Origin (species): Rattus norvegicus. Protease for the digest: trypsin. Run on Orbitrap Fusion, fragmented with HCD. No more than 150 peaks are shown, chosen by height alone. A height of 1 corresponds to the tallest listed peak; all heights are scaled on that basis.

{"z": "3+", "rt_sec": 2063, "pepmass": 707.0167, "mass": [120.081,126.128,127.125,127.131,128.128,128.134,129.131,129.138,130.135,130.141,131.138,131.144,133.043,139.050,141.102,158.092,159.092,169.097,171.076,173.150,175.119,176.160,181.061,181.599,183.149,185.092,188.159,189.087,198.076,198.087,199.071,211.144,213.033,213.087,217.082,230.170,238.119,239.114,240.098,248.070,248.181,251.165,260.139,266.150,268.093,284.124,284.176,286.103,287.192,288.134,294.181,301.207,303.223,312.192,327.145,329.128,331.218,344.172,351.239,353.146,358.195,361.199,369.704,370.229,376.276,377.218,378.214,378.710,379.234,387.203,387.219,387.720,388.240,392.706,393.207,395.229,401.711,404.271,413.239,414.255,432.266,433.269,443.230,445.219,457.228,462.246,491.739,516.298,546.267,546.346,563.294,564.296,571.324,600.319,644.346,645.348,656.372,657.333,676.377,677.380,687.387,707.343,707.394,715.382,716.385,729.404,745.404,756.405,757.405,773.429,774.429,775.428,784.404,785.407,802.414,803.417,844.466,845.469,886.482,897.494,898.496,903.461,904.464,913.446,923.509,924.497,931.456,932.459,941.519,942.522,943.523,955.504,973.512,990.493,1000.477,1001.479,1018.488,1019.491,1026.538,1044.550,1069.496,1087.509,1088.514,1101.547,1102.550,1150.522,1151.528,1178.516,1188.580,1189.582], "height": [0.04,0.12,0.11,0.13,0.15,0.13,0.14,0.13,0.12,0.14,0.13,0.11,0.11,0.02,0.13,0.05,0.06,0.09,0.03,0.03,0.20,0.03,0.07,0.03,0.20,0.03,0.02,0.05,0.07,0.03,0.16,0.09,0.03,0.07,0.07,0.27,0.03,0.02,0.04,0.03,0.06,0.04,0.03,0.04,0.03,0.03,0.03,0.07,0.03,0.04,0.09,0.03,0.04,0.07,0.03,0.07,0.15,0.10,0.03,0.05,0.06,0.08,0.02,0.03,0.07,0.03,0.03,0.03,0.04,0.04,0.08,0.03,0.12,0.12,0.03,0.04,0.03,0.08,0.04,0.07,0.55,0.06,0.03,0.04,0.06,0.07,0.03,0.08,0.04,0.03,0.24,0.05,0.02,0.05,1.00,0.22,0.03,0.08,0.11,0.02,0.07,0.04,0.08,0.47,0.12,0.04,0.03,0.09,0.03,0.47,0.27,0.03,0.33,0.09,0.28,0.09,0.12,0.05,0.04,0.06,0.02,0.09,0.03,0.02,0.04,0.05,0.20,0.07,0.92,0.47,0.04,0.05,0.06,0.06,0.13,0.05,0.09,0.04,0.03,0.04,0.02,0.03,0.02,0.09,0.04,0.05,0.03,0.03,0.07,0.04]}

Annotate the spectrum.
126.128 tag reporter
127.125 tag reporter
127.131 tag reporter
128.128 tag reporter
128.134 tag reporter
129.131 tag reporter
129.138 tag reporter
130.135 tag reporter
130.141 tag reporter
131.138 tag reporter
131.144 tag reporter
133.043 imm(C(cam))
141.102 internal PA-CO
158.092 y1-NH3
159.092 imm(W)
169.097 internal PA
175.119 y1
183.149 internal PL-CO
185.092 internal PD-CO
189.087 internal SE-CO
199.071 internal SE-H2O
211.144 internal PL
213.087 internal PD
217.082 internal SE
230.170 intact tag
248.070 internal SC[+57.0215]
260.139 internal TW-CO
266.150 internal PAP
284.124 internal PDA
288.134 internal TW
294.181 internal PLT-H2O
303.223 a1
312.192 internal PLT
329.128 internal C[+57.0215]PA
331.218 b1
344.172 y2-NH3
361.199 y2
378.214 y6-H2O++
379.234 internal PAPL
387.219 y6++
387.720 y6++ isotope
404.271 a2
413.239 internal PLTT
414.255 b2-H2O
432.266 b2
433.269 b2 isotope
445.219 y3-NH3
462.246 y3
546.267 y4-NH3
563.294 y4
564.296 y4 isotope
644.346 b4
645.348 b4 isotope
676.377 y5
677.380 y5 isotope
687.387 a5
715.382 b5
716.385 b5 isotope
756.405 y6-NH3
757.405 y6-NH3 isotope
773.429 y6
774.429 y6 isotope
775.428 y6 2nd isotope
784.404 b6-H2O
785.407 b6-H2O isotope
802.414 b6
803.417 b6 isotope
844.466 y7
845.469 y7 isotope
903.461 a7
904.464 a7 isotope
913.446 b7-H2O
923.509 y8-H2O
924.497 y8-NH3
931.456 b7
932.459 b7 isotope
941.519 y8
942.522 y8 isotope
943.523 y8 2nd isotope
990.493 a8
1000.477 b8-H2O
1001.479 b8-H2O isotope
1018.488 b8
1019.491 b8 isotope
1101.547 y9
1102.550 y9 isotope
1150.522 a9
1151.528 a9 isotope
1178.516 b9
1188.580 y10
1189.582 y10 isotope

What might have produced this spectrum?
[+229.1629]-TTPDASESC[+57.0215]PAPLTTWR (prob. 0.99)

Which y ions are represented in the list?
y1, y2, y3, y4, y5, y6, y7, y8, y9 and y10.